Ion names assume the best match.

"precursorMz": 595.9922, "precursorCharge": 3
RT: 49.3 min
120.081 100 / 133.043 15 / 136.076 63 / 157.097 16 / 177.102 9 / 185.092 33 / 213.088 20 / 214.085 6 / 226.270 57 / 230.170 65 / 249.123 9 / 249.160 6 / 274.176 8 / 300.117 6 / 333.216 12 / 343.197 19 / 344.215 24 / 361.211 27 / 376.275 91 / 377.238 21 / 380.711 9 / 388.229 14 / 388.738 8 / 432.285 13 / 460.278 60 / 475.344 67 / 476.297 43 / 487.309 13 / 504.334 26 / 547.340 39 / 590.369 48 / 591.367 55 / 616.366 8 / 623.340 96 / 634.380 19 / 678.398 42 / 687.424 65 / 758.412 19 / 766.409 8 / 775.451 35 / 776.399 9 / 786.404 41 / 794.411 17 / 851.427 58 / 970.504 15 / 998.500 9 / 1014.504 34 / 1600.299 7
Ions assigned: 376.28 y_1, 475.34 y_2, 590.37 y_3, 687.42 y_4, 344.22 y_4^2, 377.24 b_1, 547.34 b_3, 634.38 b_4, 794.41 b_5, 851.43 b_6, 998.50 b_7, 616.37 b_4-H2O, 776.40 b_5-H2O, 766.41 a_5, 970.50 a_7, 120.08 imm. F, 133.04 imm. C(cam), 230.17 cleaved tag
Match: (tmt)-FVASC(cam)GFTPDVK(tmt) - confident, 99%
Share of listed intensity explained: 46% | Cleavages seen: 10 of 11 | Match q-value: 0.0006 | Species: Homo sapiens | Neutral mass: 1784.955 Da | Order not fixed by the main ion series: V2-A3

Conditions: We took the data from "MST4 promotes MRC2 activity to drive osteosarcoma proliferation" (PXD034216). This one is from Homo sapiens. The sample: strain: SaOS-2; material: osteosarcoma cells; tmt mix: MST4 overexpression and empty vector control, three replicates each. Protease for the digest: trypsin. Instrument: Orbitrap Fusion; fragmentation: HCD.